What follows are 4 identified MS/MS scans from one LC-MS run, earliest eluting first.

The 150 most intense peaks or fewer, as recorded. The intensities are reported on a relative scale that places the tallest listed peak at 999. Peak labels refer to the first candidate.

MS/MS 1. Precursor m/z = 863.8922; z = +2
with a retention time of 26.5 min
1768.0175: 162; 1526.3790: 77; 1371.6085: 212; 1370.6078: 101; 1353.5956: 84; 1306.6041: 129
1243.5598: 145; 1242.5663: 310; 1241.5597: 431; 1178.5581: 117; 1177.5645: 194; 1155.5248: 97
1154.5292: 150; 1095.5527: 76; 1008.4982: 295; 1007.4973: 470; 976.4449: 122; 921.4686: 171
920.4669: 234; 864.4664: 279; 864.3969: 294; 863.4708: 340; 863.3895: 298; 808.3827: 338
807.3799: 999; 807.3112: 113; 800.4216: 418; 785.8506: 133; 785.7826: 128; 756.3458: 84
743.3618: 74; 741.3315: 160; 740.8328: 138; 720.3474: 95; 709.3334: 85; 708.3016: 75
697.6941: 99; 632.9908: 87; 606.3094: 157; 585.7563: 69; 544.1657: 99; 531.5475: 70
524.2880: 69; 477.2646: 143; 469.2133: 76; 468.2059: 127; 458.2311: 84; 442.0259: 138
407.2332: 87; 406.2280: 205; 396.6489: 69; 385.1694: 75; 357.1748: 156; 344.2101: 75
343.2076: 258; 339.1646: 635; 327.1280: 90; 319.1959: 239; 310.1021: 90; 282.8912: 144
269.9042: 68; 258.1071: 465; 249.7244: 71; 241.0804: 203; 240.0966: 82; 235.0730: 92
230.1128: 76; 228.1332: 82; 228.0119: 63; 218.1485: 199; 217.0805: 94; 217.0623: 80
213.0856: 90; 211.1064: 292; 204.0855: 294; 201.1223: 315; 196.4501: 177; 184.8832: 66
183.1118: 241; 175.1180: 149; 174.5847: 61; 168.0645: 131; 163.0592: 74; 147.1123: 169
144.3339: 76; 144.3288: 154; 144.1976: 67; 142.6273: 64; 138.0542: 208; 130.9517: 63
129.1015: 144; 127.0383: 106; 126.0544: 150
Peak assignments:
| m/z | ion |
|---|---|
| 129.1015 | y1-18 |
| 147.1123 | y1 |
| 201.1223 | a2 |
| 211.1064 | b2-18 |
| 217.0623 | int. SM(ox)-18 |
| 217.0805 | int. ES |
| 218.1485 | y2 |
| 228.1332 | int. VQ |
| 230.1128 | int. QE-28 |
| 235.0730 | int. SM(ox) |
| 240.0966 | int. QE-18 |
| 258.1071 | int. QE |
| 319.1959 | y3 |
| 339.1646 | b3-18 |
| 357.1748 | b3 |
| 406.2280 | y4 |
| 407.2332 | y4 M+1 |
| 468.2059 | b4-18 |
| 469.2133 | b4-18 M+1 |
| 477.2646 | y5 |
| 606.3094 | y6 |
| 720.3474 | y7 |
| 740.8328 | y14-18^2 |
| 741.3315 | y14-18^2 M+1 |
| 807.3112 | b7 |
| 807.3799 | y8 |
| 808.3827 | y8 M+1 |
| 920.4669 | y9 |
| 921.4686 | y9 M+1 |
| 1007.4973 | y10 |
| 1008.4982 | y10 M+1 |
| 1154.5292 | y11 |
| 1155.5248 | y11 M+1 |
| 1177.5645 | y12-64 |
| 1178.5581 | y12-64 M+1 |
| 1241.5597 | y12 |
| 1242.5663 | y12 M+1 |
| 1243.5598 | y12 M+2 |
| 1306.6041 | y13-64 |
| 1370.6078 | y13 |
Call: EVQESM(ox)SISNEASTAK 90%; EQVESM(ox)SISNEASTAK 5%
Neutral mass: 1725.770 Da

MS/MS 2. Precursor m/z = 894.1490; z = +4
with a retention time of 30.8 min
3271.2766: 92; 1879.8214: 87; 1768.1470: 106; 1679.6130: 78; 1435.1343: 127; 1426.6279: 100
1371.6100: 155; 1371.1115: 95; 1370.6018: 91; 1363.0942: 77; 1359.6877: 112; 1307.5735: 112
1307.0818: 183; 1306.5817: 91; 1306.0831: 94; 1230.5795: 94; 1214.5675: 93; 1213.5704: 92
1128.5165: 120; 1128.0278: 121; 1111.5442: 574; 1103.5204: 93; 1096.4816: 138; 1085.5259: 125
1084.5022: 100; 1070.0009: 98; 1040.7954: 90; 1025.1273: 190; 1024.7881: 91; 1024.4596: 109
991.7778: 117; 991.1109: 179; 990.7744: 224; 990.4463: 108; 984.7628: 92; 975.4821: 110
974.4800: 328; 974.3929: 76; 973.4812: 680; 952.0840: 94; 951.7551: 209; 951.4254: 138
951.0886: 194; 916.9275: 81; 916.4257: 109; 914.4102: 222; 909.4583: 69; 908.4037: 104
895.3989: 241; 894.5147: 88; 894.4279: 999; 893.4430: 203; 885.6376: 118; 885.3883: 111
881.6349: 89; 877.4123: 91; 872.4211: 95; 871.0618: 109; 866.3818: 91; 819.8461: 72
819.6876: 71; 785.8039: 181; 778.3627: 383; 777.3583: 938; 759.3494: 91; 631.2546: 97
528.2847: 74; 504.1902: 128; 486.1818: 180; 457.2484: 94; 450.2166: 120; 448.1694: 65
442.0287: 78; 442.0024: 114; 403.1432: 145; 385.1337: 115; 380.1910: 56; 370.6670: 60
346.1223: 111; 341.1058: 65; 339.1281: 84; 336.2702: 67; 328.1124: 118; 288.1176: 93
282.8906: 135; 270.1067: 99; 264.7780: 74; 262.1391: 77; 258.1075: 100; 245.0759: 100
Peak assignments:
| m/z | ion |
|---|---|
| 262.1391 | y2 |
| 270.1067 | b3-18 |
| 288.1176 | b3 |
| 328.1124 | int. TED-18 |
| 346.1223 | int. TED |
| 380.1910 | int. HIE |
| 385.1337 | b4-18 |
| 403.1432 | b4 |
| 450.2166 | y4 |
| 486.1818 | b5-18 |
| 504.1902 | b5 |
| 631.2546 | int. PETSTD |
| 759.3494 | y7-18 |
| 777.3583 | y7 |
| 778.3627 | y7 M+1 |
| 871.0618 | y23^3 |
| 916.4257 | y16^2 |
| 916.9275 | y16^2 M+1 |
| 973.4812 | y9 |
| 974.4800 | y9 M+1 |
| 975.4821 | y9 M+2 |
| 990.4463 | y26^3 |
| 990.7744 | y26^3 M+1 |
| 991.1109 | y26^3 M+2 |
| 1070.0009 | y19^2 |
| 1084.5022 | y10-18 |
| 1230.5795 | y11 |
| 1306.0831 | y23^2 |
| 1306.5817 | y23^2 M+1 |
| 1307.0818 | y23^2 M+2 |
| 1307.5735 | y23^2 M+3 |
| 1370.6018 | y24^2 |
| 1371.1115 | y24^2 M+1 |
| 1371.6100 | y24^2 M+2 |
Call: GTEDTTTQENNEDGHIEETNKQEPVPETSTDK 90%
Neutral mass: 3572.567 Da

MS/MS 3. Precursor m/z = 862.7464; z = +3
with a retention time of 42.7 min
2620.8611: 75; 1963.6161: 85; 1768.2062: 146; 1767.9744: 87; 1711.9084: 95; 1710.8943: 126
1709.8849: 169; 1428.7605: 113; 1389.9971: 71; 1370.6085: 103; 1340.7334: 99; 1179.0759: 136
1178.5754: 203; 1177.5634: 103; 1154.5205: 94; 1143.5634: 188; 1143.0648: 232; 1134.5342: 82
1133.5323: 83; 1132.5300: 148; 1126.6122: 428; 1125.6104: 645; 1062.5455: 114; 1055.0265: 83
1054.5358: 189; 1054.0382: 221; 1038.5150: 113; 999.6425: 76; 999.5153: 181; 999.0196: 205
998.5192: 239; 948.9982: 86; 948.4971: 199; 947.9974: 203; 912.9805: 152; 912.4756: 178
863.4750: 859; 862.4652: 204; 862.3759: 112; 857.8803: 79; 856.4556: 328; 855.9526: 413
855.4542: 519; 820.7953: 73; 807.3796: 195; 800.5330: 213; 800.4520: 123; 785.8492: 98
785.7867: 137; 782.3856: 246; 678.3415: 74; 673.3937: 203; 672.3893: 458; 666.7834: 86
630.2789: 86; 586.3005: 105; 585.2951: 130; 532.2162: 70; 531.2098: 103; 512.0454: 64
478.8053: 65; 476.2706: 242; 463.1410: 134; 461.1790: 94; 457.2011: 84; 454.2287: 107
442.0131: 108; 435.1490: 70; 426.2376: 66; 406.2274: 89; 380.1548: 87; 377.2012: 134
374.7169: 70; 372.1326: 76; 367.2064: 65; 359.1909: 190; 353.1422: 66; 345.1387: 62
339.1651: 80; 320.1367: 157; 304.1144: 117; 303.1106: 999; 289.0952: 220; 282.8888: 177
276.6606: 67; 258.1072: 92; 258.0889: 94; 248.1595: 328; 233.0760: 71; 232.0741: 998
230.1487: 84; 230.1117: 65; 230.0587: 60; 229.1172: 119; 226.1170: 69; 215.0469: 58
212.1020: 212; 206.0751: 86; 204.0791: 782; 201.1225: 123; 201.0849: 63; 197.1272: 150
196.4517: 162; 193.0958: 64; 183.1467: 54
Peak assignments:
| m/z | ion |
|---|---|
| 197.1272 | int. PV |
| 201.1225 | int. DI-28 |
| 204.0791 | a2 |
| 212.1020 | int. NP |
| 226.1170 | int. QP |
| 229.1172 | int. DI |
| 230.1117 | int. QT |
| 230.1487 | y2-18 |
| 232.0741 | b2 |
| 233.0760 | b2 M+1 |
| 248.1595 | y2 |
| 289.0952 | int. C(cam)Q |
| 303.1106 | b3 |
| 304.1144 | b3 M+1 |
| 359.1909 | y3-18 |
| 377.2012 | y3 |
| 435.1490 | a4 |
| 454.2287 | int. PDIQ |
| 457.2011 | int. PNASS |
| 461.1790 | int. AC(cam)QT |
| 463.1410 | b4 |
| 476.2706 | y4 |
| 585.2951 | int. PNASSK |
| 672.3893 | y6 |
| 673.3937 | y6 M+1 |
| 800.4520 | y7 |
| 855.4542 | y16^2 |
| 855.9526 | y16^2 M+1 |
| 856.4556 | y16^2 M+2 |
| 912.4756 | y17^2 |
| 912.9805 | y17^2 M+1 |
| 947.9974 | y18^2 |
| 948.4971 | y18^2 M+1 |
| 948.9982 | y18^2 M+2 |
| 998.5192 | y19^2 |
| 999.0196 | y19^2 M+1 |
| 999.5153 | y19^2 M+2 |
| 1054.0382 | y20-17^2 |
| 1054.5358 | y20-17^2 M+1 |
| 1062.5455 | y20^2 |
| 1125.6104 | y10 |
| 1126.6122 | y10 M+1 |
| 1340.7334 | y12 |
| 1709.8849 | y16 |
| 1710.8943 | y16 M+1 |
| 1711.9084 | y16 M+2 |
Call: C(cam)AAC(cam)QTANPNASSKPDIQPVVETK 99%
Neutral mass: 2585.217 Da

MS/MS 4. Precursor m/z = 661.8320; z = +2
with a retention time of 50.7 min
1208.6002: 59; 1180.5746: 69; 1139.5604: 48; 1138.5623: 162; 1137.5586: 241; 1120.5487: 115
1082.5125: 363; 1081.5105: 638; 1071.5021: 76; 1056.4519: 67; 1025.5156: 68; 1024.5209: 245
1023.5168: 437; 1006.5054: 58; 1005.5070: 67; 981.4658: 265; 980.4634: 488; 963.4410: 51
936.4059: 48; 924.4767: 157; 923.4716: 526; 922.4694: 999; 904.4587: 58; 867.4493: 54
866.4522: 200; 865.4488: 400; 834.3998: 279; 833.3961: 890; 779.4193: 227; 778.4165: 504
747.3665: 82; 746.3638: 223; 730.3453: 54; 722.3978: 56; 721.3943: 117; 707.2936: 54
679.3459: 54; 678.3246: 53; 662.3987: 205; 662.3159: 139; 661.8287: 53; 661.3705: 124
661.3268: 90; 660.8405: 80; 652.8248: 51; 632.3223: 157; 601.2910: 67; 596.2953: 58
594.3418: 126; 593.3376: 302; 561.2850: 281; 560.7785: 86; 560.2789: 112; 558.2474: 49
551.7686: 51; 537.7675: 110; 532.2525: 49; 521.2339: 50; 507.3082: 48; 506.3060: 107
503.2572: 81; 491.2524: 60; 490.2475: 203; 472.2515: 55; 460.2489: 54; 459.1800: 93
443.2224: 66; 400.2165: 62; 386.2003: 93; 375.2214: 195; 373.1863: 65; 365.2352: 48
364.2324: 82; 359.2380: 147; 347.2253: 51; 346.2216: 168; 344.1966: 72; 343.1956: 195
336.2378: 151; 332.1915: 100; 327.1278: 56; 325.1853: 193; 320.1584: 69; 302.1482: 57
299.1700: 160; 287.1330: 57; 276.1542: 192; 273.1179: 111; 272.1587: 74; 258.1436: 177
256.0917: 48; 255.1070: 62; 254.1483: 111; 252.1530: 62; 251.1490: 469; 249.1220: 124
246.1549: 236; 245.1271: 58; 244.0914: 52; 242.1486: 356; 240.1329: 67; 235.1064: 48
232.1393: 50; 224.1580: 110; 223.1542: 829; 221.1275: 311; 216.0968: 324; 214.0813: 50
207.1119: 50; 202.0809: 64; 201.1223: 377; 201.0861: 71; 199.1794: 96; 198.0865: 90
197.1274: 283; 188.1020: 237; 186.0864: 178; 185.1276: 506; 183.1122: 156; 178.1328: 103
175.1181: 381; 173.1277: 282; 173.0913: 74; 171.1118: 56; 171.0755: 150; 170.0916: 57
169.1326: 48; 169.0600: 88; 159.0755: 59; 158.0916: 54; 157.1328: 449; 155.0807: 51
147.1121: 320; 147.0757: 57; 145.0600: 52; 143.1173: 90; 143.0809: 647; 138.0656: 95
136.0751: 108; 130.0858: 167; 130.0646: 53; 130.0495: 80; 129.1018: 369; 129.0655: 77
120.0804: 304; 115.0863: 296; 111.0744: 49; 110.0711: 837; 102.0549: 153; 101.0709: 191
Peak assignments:
| m/z | ion |
|---|---|
| 102.0549 | E immonium |
| 115.0863 | a2 |
| 120.0804 | F immonium |
| 129.1018 | y1-18 |
| 130.0858 | y1-17 |
| 143.0809 | b2 |
| 147.1121 | y1 |
| 242.1486 | b3 |
| 254.1483 | int. AVT-18 |
| 255.1070 | int. SNA-18 |
| 258.1436 | y2-18 |
| 272.1587 | int. AVT |
| 273.1179 | int. SNA |
| 276.1542 | y2 |
| 325.1853 | b4-18 |
| 343.1956 | b4 |
| 344.1966 | b4 M+1 |
| 375.2214 | y3 |
| 472.2515 | b5-18 |
| 490.2475 | y4 |
| 491.2524 | y4 M+1 |
| 532.2525 | y10-18^2 |
| 561.2850 | y5 |
| 632.3223 | y6 |
| 652.8248 | precursor-18^2 |
| 661.8287 | precursor^2 |
| 746.3638 | y7 |
| 747.3665 | y7 M+1 |
| 833.3961 | y8 |
| 834.3998 | y8 M+1 |
| 963.4410 | y9-17 |
| 980.4634 | y9 |
| 981.4658 | y9 M+1 |
| 1081.5105 | y10 |
| 1082.5125 | y10 M+1 |
| 1180.5746 | y11 |
Call: AAVTFSNAADVEK 99%
Neutral mass: 1321.649 Da
Another precursor seems to contribute: LANTGSGQSFLAR/2 at m/z 661.35, with y1 175.1181, b2 185.1276, y2 246.1549, b3 299.1700, y3 359.2380, b4 400.2165, y4 506.3060, y5 593.3376, b7 601.2910, y6 721.3943, y7 778.4165, y8 865.4488, y9 922.4694, y10 1023.5168, y11 1137.5586, y12 1208.6002

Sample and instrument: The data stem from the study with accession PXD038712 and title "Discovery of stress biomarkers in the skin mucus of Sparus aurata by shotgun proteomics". The analysed material came from Sparus aurata. Proteins were cut into peptides with trypsin. What were the spectra measured on? Q Exactive.